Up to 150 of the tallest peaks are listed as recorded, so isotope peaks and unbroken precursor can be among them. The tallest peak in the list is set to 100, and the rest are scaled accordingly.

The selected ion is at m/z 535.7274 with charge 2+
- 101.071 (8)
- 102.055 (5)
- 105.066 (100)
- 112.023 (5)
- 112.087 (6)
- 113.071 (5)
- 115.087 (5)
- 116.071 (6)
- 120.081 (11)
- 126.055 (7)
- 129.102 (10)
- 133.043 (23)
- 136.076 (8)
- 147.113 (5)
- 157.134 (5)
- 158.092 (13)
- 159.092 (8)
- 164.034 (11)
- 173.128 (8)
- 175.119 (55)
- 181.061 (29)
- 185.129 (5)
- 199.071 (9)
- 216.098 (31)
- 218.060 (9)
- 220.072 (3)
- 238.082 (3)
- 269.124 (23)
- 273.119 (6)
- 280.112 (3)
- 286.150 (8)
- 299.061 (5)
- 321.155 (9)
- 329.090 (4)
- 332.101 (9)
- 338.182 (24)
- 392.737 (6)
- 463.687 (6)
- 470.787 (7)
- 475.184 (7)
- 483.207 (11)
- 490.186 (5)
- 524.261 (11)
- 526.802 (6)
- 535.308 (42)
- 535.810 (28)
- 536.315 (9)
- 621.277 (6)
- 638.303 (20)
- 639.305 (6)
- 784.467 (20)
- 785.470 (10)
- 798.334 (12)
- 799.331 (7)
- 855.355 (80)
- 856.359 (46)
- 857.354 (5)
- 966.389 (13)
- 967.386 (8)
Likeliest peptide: SQGC[Carbamidomethyl]NWYR
Confidence: 0.99
Elemental formula: C45H63N15O14S
Calculated monoisotopic mass: 1069.4400 Da
Matched intensity: 50%
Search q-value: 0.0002
Precursor neutral mass: 1069.440 Da
Order not shown by the fragments: S1-Q2
Fragment assignments:
855.355 → y6
175.119 → y1
856.359 → y6 isotope
216.098 → b2
338.182 → y2
133.043 → imm. C(cam)
638.303 → y4
966.389 → y7-NH3
158.092 → y1-NH3
798.334 → y5
524.261 → y3
199.071 → b2-NH3
321.155 → y2-NH3
218.060 → internal GC[Carbamidomethyl]
332.101 → internal GC[Carbamidomethyl]N
136.076 → imm. Y
101.071 → imm. Q
967.386 → y7-NH3 isotope
159.092 → imm. W
799.331 → y5 isotope
112.087 → imm. R-NH3
273.119 → b3
621.277 → y4-NH3
639.305 → y4 isotope

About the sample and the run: The sample was sourced from Synechococcus elongatus PCC 7942 = FACHB-805. Sample details: strain: PCC 7942; material: isolated thylakoid membranes; genotype: wild type; medium: BG11; treatment: growth light (40 µmol photons m-2 s-1); time: 14 days. Cleavage enzyme: trypsin. Mass spectrometer used: Q Exactive.